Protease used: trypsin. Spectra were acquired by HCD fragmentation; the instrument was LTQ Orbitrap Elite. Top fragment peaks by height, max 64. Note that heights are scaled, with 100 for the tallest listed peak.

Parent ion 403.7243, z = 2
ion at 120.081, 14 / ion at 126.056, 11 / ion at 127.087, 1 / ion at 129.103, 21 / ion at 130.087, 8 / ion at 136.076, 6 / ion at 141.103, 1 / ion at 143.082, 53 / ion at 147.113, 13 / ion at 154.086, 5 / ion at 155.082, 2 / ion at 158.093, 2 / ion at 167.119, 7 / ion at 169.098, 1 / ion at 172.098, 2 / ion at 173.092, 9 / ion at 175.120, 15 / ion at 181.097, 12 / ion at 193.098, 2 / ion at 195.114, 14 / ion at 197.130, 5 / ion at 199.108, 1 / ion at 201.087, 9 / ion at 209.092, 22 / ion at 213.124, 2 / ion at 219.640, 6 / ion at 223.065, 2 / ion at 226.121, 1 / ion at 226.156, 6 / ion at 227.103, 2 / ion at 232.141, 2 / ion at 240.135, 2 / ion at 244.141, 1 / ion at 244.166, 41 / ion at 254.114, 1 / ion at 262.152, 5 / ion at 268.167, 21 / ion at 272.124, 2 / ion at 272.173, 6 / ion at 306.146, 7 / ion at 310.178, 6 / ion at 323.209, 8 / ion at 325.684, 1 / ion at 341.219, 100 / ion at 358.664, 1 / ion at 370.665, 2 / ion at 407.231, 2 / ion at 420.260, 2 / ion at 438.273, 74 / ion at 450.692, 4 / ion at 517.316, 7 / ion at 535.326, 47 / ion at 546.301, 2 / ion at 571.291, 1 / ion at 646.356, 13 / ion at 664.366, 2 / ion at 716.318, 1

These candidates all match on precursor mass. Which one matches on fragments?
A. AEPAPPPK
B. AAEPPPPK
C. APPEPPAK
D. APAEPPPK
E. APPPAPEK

The answer is AAEPPPPK, option B. The b and y ions that match come to 6 for A, 10 for B, 2 for C, 7 for D and 2 for E.

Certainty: 99%
Assignments: 147.113 is y1, 244.166 is y2, 341.219 is y3, 438.273 is y4, 219.640 is y4(2+), 535.326 is y5, 268.167 is y5(2+), 664.366 is y6, 143.082 is b2, 272.124 is b3, 129.103 is y1-H2O, 130.087 is y1-NH3, 226.156 is y2-H2O, 323.209 is y3-H2O, 420.260 is y4-H2O, 646.356 is y6-H2O, 254.114 is b3-H2O, 167.119 is PP-CO internal, 173.092 is AE-CO internal, 195.114 is PP internal, 199.108 is EP-CO internal, 201.087 is AE internal, 209.092 is EP-H2O internal, 227.103 is EP internal